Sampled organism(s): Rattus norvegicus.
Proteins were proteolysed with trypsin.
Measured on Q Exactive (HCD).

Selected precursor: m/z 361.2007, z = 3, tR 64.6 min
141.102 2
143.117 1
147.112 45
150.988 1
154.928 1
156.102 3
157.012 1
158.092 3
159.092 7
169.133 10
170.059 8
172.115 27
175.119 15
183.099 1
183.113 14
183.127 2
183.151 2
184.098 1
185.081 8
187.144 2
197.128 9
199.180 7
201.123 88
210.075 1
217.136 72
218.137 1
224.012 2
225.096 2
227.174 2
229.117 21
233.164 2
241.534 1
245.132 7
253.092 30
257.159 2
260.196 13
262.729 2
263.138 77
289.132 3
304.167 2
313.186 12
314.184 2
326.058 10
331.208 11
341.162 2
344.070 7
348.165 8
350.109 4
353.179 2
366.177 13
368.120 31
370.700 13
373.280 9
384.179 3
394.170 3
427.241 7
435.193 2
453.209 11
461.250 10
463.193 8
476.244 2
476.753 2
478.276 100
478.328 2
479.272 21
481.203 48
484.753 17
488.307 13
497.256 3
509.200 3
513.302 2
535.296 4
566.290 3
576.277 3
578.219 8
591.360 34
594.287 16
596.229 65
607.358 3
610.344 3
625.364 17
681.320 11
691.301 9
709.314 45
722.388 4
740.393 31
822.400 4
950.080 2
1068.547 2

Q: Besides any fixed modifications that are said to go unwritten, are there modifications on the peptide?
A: No modifications to list.

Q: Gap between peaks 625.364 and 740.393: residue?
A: The gap amounts to 115.029; the matching residue is aspartate (D) at residue mass 115.027.

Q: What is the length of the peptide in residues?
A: Its length is 9 residues.

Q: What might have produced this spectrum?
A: IDLDHDLIK
How sure: 0.99

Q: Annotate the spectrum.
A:
- 147.112: y1
- 260.196: y2
- 373.280: y3
- 187.144: y3²⁺
- 488.307: y4
- 625.364: y5
- 313.186: y5²⁺
- 740.393: y6
- 370.700: y6²⁺
- 427.241: y7²⁺
- 484.753: y8²⁺
- 229.117: b2
- 594.287: b5
- 709.314: b6
- 822.400: b7
- 607.358: y5-H2O
- 722.388: y6-H2O
- 476.244: y8-NH3²⁺
- 576.277: b5-H2O
- 691.301: b6-H2O
- 201.123: a2
- 566.290: a5
- 681.320: a6
- 366.177: int(LDH)
- 368.120: int(DHD)
- 481.203: int(DLDH)

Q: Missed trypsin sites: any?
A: No.

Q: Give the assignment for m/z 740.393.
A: The peak at m/z 740.393 comes from y6, that is, the last 6 residues (DHDLIK), charge 1+.

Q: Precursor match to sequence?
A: With a calculated m/z of 361.2011, the error comes to -1.2 ppm.